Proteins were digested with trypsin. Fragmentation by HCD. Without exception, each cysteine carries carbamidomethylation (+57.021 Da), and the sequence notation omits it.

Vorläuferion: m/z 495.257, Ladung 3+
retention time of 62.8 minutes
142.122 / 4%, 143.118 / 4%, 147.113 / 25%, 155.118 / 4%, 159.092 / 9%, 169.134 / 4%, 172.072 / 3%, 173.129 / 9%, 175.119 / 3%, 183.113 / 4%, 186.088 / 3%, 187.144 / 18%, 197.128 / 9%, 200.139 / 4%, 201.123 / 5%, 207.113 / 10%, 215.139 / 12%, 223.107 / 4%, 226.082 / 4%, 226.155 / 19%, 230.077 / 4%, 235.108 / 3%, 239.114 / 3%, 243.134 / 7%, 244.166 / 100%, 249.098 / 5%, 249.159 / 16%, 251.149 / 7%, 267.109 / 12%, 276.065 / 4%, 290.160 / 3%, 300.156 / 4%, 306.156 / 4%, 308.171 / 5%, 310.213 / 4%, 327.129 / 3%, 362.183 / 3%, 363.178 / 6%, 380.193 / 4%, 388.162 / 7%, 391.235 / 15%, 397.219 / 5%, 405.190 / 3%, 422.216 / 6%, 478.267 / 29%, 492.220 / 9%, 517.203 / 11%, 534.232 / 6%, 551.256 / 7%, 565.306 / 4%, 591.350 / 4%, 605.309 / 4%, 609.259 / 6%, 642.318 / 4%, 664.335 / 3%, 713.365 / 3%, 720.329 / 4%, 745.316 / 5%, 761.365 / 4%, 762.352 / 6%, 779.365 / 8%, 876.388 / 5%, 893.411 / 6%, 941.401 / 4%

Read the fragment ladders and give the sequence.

Precursor neutral mass is 1482.749 Da (m/z 495.257, charge state 3+).

y-ion ladder, read starting at the C-terminus, from H2O plus a proton (19.018):
y1 147.113: +128.095 = K
y2 244.166: +97.053 = P
y3 391.235: +147.069 = F
y4 478.267: +87.032 = S
y5 591.350: +113.083 = L/I
Taking the last y ion from MH+ leaves 892.41 = a gap of unknown composition

b series, N-terminal residue first, counted from a proton (1.007):
b2 172.072: +171.065 = a gap consistent with G + N
b4 422.216: +250.144 = a gap consistent with H + L/I
b5 551.256: +129.040 = E
b6 664.335: +113.079 = L/I
b7 779.365: +115.030 = D
b8 893.411: +114.046 = N

So far the sequence reads <gap 171.065><gap 250.144>ELDNLSFPK, with masses in place of the unread parts. L stands for leucine or isoleucine, which have the same mass.

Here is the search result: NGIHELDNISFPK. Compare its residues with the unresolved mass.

Gap 171.065 -> NG (171.064)
Gap 250.144 -> IH (250.143)
The whole peptide comes to 1482.747 Da, against 1482.749 measured.

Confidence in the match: firm, 99%
Annotated peaks:
147.11	y(1)
172.07	b(2)
173.13	int(IS-CO)
183.11	int(IS-H2O)
201.12	int(IS)
207.11	int(SF-CO)
215.14	int(EL-CO)
226.16	y(2)-H2O
230.08	int(DN)
235.11	int(SF)
239.11	int(HE-CO)
243.13	int(EL)
244.17	y(2)
249.10	int(HE-H2O)
251.15	int(IH)
267.11	int(HE)
308.17	int(GIH)
362.18	int(IHE-H2O)
380.19	int(IHE)
391.24	y(3)
405.19	b(4)-NH3
422.22	b(4)
478.27	y(4)
534.23	b(5)-NH3
551.26	b(5)
591.35	y(5)
664.34	b(6)
761.37	b(7)-H2O
762.35	b(7)-NH3
779.37	b(7)
876.39	b(8)-NH3
893.41	b(8)